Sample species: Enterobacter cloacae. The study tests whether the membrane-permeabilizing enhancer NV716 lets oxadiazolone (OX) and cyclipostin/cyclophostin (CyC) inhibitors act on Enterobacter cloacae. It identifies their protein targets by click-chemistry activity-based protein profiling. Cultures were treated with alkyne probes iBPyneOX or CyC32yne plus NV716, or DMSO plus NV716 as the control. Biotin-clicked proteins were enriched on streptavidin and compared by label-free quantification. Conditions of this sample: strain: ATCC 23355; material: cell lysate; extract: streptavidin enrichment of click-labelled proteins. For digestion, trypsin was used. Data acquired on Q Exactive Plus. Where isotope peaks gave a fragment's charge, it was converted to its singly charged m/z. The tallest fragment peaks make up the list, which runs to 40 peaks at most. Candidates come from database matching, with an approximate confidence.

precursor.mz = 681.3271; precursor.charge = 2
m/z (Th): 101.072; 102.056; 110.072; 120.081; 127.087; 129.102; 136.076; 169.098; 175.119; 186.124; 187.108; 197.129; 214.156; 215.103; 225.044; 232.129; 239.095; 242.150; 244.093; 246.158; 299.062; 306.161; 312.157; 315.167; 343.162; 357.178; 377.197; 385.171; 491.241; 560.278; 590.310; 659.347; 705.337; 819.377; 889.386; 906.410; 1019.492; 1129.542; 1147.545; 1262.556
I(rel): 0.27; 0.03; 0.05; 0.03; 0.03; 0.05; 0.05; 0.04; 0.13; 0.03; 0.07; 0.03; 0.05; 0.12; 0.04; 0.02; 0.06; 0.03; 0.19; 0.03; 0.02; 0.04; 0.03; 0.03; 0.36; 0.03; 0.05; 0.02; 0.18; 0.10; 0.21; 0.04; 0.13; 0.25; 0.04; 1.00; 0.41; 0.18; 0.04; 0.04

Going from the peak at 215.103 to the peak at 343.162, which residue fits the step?
Gap 128.059: glutamine (Q), residue mass 128.059.

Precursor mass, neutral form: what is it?
By the relation M = (m/z − 1.00728) × 2, M is 1360.640 Da.

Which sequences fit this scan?
VDQLSNDVNAMR
Conf.: 99%

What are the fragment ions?
- Imm-Q, 101.072
- y1, 175.119
- a2, 187.108
- internal-QL-CO, 214.156
- b2, 215.103
- internal-QL, 242.150
- internal-DQ, 244.093
- y2, 306.161
- a3, 315.167
- b3, 343.162
- internal-DQL, 357.178
- y3, 377.197
- y4, 491.241
- y5, 590.310
- y6, 705.337
- y7, 819.377
- y8-NH3, 889.386
- y8, 906.410
- y9, 1019.492
- y10-H2O, 1129.542
- y10, 1147.545

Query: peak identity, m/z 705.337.
At m/z 705.337: y6, corresponding to the last 6 residues (DVNAMR), charge 1+.

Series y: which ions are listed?
y1, y2, y3, y4, y5, y6, y7, y8, y9 and y10.

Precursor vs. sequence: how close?
Computed m/z 681.3275, giving -0.6 ppm error.

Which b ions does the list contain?
b2 and b3.